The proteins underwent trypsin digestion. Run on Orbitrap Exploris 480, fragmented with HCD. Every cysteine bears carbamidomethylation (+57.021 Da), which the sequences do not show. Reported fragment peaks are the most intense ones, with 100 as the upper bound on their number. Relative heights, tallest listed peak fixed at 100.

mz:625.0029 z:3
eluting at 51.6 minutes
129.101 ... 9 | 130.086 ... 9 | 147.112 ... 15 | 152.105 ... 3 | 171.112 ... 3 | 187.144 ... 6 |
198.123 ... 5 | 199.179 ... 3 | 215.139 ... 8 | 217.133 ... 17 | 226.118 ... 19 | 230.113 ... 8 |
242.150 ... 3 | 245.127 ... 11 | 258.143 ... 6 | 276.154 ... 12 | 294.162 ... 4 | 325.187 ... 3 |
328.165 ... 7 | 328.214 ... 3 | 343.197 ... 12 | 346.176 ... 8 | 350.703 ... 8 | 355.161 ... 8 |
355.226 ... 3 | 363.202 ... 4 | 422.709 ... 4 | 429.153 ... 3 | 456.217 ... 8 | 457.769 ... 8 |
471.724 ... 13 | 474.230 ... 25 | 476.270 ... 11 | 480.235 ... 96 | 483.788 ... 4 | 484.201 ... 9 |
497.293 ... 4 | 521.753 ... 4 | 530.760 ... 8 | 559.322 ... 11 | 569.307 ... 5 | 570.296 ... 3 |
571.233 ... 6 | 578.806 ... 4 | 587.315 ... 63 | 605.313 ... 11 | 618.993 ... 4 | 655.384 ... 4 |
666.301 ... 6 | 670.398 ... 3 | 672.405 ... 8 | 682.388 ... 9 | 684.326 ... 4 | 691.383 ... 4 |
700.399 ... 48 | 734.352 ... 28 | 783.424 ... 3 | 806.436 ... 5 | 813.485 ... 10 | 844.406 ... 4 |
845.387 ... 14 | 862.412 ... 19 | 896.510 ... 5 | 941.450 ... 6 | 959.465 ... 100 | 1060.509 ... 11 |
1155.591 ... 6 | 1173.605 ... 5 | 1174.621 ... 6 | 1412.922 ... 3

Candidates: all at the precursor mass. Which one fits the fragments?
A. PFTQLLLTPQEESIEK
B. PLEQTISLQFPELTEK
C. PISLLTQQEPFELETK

Select A (PFTQLLLTPQEESIEK). Ion types: b and y; matched: 17 for A, 3 for B and 1 for C.

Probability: 0.99
Fragment annotation: 959.465: y8 | 480.235: y8²⁺ | 587.315: b5 | 700.399: b6 | 734.352: y6 | 474.230: b4 | 862.412: y7 | 226.118: int(PQ) | 217.133: a2 | 147.112: y1 | 845.387: y7-NH3 | 471.724: y8-NH3²⁺ | 343.197: int(TQL) | 276.154: y2 | 1060.509: y9 | 476.270: y4 | 605.313: y5 | 559.322: a5 | 245.127: b2 | 813.485: b7 | 484.201: int(PQEE) | 682.388: b6-H2O | 130.086: y1-NH3 | 129.101: y1-H2O | 530.760: y9²⁺ | 672.405: a6 | 346.176: b3 | 215.139: int(LT) | 230.113: int(TQ) | 355.161: int(PQE) | 456.217: b4-H2O | 328.165: b3-H2O | 187.144: int(LT-CO) | 258.143: y2-H2O | 571.233: int(PQEES) | 941.450: y8-H2O | 1155.591: y10-H2O | 896.510: b8-H2O | 569.307: b5-H2O | 198.123: int(PQ-CO) | 1173.605: y10 | 618.993: prec-H2O³⁺ | 691.383: y12-H2O²⁺ | 844.406: y7-H2O | 521.753: y9-H2O²⁺ | 422.709: y7-H2O²⁺ | 570.296: b5-NH3 | 325.187: int(TQL-H2O) | 242.150: int(QL)